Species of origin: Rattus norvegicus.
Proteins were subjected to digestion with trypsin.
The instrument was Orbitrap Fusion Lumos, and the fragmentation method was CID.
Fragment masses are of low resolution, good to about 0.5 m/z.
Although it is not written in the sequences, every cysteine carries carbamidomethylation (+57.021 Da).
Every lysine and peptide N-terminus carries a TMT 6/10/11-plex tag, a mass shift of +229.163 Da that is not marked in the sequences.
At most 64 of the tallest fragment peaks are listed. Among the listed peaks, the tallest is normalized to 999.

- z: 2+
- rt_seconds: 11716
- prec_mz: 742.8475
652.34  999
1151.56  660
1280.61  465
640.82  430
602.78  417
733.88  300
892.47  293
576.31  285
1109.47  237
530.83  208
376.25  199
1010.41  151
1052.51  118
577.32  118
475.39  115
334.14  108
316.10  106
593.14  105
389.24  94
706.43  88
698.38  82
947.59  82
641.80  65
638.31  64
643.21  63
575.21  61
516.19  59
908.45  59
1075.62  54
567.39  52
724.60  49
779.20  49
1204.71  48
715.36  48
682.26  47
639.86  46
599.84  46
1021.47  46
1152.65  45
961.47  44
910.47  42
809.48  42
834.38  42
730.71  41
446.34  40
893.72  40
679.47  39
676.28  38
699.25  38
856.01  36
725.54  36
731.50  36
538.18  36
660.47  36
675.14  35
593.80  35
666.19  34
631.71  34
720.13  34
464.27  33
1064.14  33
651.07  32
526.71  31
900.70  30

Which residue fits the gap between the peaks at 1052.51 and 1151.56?
The match is valine (V): gap 99.05, residue mass 99.07.

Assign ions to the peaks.
- 334.14: y_2 +EW
- 593.14: y_4 +CV
- 908.45: y_7 +EGE
- 1021.47: y_8 +L
- 464.27: b_2 +AY
- 577.32: b_3 +L
- 706.43: b_4 +E
- 892.47: b_6 +GE
- 1052.51: b_7 +C
- 1151.56: b_8 +V
- 1280.61: b_9 +E
- 316.10: y_2-18
- 575.21: y_4-18
- 446.34: b_2-18
- 733.88: precursor-18^2
- 1152.65: b_8+i

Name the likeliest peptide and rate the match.
AYLEGECVEW
P(correct): 0.99

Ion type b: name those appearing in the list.
b2, b3, b4, b6, b7, b8 and b9.

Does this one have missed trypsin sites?
It has none.

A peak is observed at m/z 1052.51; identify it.
m/z 1052.51 is identified as b_7, representing the first 7 residues (AYLEGEC), charge 1+.

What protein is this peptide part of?
RT1 class Ia, locus A1 (ENSRNOG00000069209, A0A8I5ZMP3), residues 260 to 269; it is shared, with other genes numbering 12.